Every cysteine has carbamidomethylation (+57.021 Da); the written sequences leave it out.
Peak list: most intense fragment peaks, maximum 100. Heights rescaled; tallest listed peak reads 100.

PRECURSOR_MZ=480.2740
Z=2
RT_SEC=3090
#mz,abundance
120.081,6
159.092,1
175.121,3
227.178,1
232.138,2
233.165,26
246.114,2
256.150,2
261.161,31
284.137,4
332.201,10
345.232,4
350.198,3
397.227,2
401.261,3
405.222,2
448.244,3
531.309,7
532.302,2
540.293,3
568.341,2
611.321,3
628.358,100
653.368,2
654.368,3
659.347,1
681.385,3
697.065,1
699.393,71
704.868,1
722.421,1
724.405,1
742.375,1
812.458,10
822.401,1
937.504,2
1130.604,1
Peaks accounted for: y1 +R at 175.121; y2 +G at 232.138; y3 +I at 345.232; y4 +W at 531.309; y5 +P at 628.358; y6 +A at 699.393; y6 2+ at 350.198; y7 +L at 812.458; b2 +FL at 261.161; b3 +A at 332.201; y5-NH3 at 611.321; a2 at 233.165; internal PW-CO at 256.150; internal PW at 284.137; internal PWI at 397.227; imm. F at 120.081; imm. W at 159.092
Peptide: FLAPWIGR
Confidence: 0.99
Mods: none | Molecular formula: C48H70N12O9 | Explained intensity: 89% | Measured neutral mass: 958.533 Da | Residues whose order the peaks leave open: none

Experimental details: Enzyme used for proteolysis: trypsin.